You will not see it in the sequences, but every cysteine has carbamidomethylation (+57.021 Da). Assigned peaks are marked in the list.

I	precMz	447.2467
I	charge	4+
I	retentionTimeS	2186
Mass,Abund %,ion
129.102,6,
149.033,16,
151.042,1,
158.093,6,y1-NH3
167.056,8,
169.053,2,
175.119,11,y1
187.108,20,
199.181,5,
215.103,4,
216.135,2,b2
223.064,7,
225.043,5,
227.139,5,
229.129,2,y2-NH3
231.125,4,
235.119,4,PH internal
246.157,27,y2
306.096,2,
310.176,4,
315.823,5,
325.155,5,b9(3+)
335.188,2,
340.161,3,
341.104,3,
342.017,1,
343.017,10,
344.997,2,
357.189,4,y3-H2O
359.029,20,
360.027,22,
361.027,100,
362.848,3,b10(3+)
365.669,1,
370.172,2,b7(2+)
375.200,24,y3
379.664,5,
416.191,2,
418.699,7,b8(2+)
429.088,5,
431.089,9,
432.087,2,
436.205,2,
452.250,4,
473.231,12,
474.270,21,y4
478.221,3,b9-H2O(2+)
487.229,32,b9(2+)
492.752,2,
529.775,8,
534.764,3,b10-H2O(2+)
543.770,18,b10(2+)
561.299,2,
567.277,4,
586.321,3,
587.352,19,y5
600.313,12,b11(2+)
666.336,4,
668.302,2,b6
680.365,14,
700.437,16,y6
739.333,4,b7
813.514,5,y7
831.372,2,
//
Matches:
#1 SKHEADAPHLLIVEAR [0.99]
Chemical formula: C78H128N24O24
Calculated mass: 1784.9533 Da
Precursor error: +2.4 ppm
Matched intensity: 41%
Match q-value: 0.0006
Source protein: 6,7-dimethyl-8-ribityllumazine synthase 1 (ribH1, Q57DY1)
Measured neutral mass: 1784.958 Da
Termini: one end was not made by the enzyme
Order not shown by the fragments: S1-K2, H3-D6

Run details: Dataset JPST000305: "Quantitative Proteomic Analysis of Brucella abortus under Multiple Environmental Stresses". The analysed material came from Brucella abortus. Experimental condition: strain: 104-M; material: cells. The digestion used trypsin. Acquired on Q Exactive.